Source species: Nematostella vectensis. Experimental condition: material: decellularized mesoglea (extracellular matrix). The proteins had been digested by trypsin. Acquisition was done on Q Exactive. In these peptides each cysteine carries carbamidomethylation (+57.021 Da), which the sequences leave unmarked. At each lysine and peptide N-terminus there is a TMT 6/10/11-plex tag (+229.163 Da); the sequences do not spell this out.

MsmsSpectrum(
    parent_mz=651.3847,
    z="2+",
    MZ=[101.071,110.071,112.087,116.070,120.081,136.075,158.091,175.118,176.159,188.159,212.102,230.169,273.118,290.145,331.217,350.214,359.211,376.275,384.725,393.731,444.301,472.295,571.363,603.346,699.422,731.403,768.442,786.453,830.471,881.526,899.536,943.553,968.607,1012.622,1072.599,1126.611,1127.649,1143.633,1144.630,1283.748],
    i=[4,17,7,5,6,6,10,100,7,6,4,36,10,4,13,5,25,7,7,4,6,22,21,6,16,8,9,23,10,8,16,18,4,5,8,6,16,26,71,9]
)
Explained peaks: y1 = 175.118 | y2 = 290.145 | y5 = 603.346 | y6 = 731.403 | y7 = 830.471 | y8 = 943.553 | b1 = 359.211 | b2 = 472.295 | b3 = 571.363 | b4 = 699.422 | b5 = 786.453 | b6 = 899.536 | b7 = 1012.622 | b8 = 1127.649 | y1-NH3 = 158.091 | y2-NH3 = 273.118 | b5-H2O = 768.442 | b6-H2O = 881.526 | a1 = 331.217 | a2 = 444.301 | imm(Q) = 101.071 | imm(R-NH3) = 112.087 | tag ion = 230.169
Hits: {"ELVQSLIDR": "99%"}
Mods: only the fixed ones
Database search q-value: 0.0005
Source protein: Nitric oxide synthase (NEMVEDRAFT_v1g110599, A7SA75)
Position in protein: 729-737
Taxon: Nematostella vectensis